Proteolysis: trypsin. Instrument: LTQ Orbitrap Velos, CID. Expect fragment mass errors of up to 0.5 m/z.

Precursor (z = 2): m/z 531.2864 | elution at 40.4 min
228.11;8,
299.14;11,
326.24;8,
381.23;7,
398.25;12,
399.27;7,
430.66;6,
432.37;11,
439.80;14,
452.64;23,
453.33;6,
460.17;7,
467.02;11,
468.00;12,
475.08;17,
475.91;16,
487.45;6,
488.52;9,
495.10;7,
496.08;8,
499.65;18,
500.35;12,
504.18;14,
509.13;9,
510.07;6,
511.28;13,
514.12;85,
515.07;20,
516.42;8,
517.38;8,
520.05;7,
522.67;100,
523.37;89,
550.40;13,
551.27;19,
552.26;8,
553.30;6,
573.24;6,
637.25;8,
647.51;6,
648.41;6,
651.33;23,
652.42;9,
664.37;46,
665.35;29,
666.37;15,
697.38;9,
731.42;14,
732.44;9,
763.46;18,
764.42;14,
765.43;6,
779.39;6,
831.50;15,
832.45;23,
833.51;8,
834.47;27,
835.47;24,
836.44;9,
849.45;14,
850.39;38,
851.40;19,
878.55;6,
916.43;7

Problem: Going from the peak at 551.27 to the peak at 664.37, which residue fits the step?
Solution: Between the peaks lies a gap of 113.10, matching leucine or isoleucine (L/I), for which the residue mass is 113.08.

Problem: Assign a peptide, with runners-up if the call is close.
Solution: LNAVLEQM(+15.99)K
Match confidence: 0.98

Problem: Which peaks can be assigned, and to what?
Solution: 228.11 b2, 299.14 b3, 381.23 b4-NH3, 398.25 b4, 511.28 b5, 522.67 parent-H2O++, 551.27 y4, 552.26 y4 M+1, 664.37 y5, 763.46 y6, 834.47 y7

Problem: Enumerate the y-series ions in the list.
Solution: y4, y5, y6 and y7.

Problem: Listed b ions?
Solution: b2, b3, b4 and b5.

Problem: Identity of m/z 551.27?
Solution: Peak m/z 551.27 -> y4: the last 4 residues (EQMK), charge 1+.